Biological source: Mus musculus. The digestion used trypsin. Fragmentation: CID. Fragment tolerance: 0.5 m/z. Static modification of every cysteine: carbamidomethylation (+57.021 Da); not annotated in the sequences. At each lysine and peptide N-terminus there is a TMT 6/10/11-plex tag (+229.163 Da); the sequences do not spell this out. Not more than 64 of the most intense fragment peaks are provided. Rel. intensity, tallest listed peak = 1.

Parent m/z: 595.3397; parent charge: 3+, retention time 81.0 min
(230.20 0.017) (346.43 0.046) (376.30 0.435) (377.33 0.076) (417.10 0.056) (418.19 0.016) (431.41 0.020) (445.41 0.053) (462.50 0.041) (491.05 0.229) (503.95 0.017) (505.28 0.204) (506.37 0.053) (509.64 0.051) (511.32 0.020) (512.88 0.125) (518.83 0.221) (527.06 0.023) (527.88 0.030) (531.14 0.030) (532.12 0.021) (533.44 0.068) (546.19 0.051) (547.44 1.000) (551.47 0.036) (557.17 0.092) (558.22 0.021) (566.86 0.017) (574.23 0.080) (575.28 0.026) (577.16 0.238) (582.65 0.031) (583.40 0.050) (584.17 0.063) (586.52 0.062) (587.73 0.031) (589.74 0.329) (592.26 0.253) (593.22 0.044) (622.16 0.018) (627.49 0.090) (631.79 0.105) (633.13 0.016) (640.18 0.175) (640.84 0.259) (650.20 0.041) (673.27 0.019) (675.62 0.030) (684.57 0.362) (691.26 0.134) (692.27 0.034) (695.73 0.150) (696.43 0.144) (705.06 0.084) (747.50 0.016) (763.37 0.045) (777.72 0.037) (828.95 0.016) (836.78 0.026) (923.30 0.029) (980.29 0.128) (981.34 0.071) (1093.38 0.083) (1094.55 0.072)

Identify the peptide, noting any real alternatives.
SLGYLCGLVSEK, probability 99%

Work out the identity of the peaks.
376.30 [y1] | 505.28 [y2] | 592.26 [y3] | 691.26 [y4] | 650.20 [b4] | 763.37 [b5] | 923.30 [b6] | 980.29 [b7] | 491.05 [b7 2+] | 1093.38 [b8] | 547.44 [b8 2+] | 705.06 [b11 2+] | 574.23 [y3-H2O] | 695.73 [b11-H2O 2+] | 640.18 [b10 2+ or y9-H2O 2+] | 377.33 [y1 isotope] | 506.37 [y2 isotope] | 593.22 [y3 isotope] | 692.27 [y4 isotope] | 981.34 [b7 isotope] | 1094.55 [b8 isotope]

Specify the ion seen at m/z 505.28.
m/z 505.28 is due to y2, that is, the last 2 residues (EK), charge 1+.

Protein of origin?
Trafficking protein particle complex subunit 10 (Trappc10, Q3TLI0), residues 398 to 409.

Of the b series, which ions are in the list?
b4, b5, b6, b7, b8 and b11.

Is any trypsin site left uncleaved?
Missed cleavages: none.